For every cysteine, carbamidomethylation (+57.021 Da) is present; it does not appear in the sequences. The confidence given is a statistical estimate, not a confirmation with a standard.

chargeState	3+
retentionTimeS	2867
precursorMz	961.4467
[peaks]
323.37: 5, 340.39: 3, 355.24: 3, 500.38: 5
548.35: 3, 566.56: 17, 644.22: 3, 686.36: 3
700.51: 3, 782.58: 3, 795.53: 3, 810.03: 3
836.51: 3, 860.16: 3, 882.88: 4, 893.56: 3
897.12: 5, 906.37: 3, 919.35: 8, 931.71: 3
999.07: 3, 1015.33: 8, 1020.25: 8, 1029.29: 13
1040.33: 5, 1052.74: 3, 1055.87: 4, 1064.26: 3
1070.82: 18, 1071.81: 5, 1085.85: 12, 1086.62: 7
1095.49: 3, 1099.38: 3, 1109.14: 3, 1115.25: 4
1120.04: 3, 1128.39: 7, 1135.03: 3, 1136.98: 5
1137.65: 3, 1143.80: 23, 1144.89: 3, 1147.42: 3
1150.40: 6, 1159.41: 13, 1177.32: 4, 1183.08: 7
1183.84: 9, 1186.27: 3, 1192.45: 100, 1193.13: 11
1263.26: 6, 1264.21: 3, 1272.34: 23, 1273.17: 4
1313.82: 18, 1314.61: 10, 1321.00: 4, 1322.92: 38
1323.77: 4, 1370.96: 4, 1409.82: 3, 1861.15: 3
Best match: THTCPPCPAPELLGGPSVFLFPPKPK with a calcium ion in place of two protons (+37.947 Da); the site is not settled [high]
Measured neutral mass: 2881.318 Da
Peak annotations:
b3: 340.39
y3-17: 355.24
b4: 500.38
y5-18: 548.35
y5: 566.56
b12^2: 700.51
y19^2: 1015.33
b19-18^2: 1020.25
b19^2: 1029.29
b20^2: 1085.85
y21^2: 1143.80
b21^2: 1159.41
y22^2: 1192.45
y23-18^2: 1263.26
y23^2: 1272.34
y12: 1313.82
y24^2: 1322.92
y13: 1370.96
y17: 1861.15

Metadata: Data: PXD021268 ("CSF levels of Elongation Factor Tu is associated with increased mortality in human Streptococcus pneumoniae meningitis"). The biological source of the sample is Homo sapiens. Digestion enzyme: trypsin. Spectra were acquired by CID fragmentation; the instrument was LTQ Orbitrap. Fragments were measured at unit resolution, so match them within 0.5 m/z.